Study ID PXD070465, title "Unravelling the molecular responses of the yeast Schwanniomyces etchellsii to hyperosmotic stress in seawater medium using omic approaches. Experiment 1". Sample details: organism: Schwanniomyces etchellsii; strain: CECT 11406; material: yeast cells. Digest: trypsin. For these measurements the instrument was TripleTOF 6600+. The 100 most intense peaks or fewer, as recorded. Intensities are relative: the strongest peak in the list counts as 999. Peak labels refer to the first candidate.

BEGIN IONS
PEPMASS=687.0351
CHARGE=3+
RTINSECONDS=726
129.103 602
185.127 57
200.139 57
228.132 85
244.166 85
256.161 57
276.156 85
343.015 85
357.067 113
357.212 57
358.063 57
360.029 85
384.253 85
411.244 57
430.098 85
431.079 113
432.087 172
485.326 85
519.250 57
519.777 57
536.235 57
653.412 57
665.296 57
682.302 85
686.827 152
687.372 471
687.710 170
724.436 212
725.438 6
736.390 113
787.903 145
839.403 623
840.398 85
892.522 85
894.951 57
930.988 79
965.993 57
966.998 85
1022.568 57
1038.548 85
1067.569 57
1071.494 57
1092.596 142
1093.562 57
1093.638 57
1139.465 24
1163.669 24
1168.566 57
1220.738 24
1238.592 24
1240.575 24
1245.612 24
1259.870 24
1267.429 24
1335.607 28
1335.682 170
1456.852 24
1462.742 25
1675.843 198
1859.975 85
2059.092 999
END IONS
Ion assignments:
y1-H2O: 129.103
b2: 200.139
y2: 276.156
AAIT internal: 357.212
b4: 384.253
b9^2: 411.244
y9^2: 519.777
b7: 653.412
b8: 724.436
b8+i: 725.438
y15^2: 787.903
y7: 839.403
b10: 892.522
y17^2: 894.951
y19^2: 965.993
y9: 1038.548
b12: 1092.596
y11: 1238.592
y12: 1335.682
y16: 1675.843
y18: 1859.975
precursor: 2059.092
Candidates, best first:
1. KAAITPAAPAEAKPMTYAEK, secure, 99%
Mods: none
Molecular formula: C92H151N23O28S
Precursor mass error: +0.7 ppm
Cleavages seen: 13 of 19
Order not fixed by the main ion series: P6-A7, P14-A18, E19-K20